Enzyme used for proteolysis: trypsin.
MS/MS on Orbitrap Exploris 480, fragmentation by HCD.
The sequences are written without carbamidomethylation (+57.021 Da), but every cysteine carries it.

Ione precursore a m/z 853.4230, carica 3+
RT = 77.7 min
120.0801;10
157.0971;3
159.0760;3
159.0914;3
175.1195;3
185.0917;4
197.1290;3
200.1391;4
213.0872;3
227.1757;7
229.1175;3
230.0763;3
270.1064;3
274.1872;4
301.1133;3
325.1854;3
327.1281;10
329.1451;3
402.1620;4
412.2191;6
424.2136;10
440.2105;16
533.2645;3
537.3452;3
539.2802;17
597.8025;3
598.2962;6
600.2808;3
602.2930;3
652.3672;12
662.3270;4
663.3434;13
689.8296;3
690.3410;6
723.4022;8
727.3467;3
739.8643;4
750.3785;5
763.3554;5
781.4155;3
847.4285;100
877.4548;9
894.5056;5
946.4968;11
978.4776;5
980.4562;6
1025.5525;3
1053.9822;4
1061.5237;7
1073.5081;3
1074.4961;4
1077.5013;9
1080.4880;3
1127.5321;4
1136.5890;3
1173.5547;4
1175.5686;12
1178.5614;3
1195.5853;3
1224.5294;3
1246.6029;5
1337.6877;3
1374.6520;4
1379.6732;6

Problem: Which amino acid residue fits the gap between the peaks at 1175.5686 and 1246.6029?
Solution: A residue mass of 71.0371, that of alanine (A), matches the observed gap of 71.0343.

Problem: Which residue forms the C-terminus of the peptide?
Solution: Residue: arginine (R).

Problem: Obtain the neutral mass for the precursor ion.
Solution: The value is 2557.247 Da, the product of (m/z − 1.00728) and 3.

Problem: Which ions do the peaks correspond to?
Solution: 175.1195 y1, 274.1872 y2, 663.3434 y5, 750.3785 y6, 847.4285 y7, 424.2136 y7^2+, 946.4968 y8, 1061.5237 y9, 1175.5686 y10, 1246.6029 y11, 213.0872 b2, 327.1281 b3, 440.2105 b4, 539.2802 b5, 652.3672 b6, 723.4022 b7, 894.5056 b8, 1025.5525 b9, 597.8025 b11-17^2+, 185.0917 a2, 412.2191 a4, 197.1290 internal-VP, 229.1175 internal-EV, 230.0763 internal-ND, 301.1133 internal-AND, 325.1854 internal-PNI, 329.1451 internal-NDV, 402.1620 internal-TAND

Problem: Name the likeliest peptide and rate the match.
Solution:
1) DPNIVIAK[+43.0058]MDATANDVPSPYEVR, probability 0.90

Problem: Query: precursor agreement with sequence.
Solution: The theoretical value, m/z 853.4234, yields a relative error of -0.4 ppm.

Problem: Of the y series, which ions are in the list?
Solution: y1, y2, y5, y6, y7, y8, y9, y10 and y11.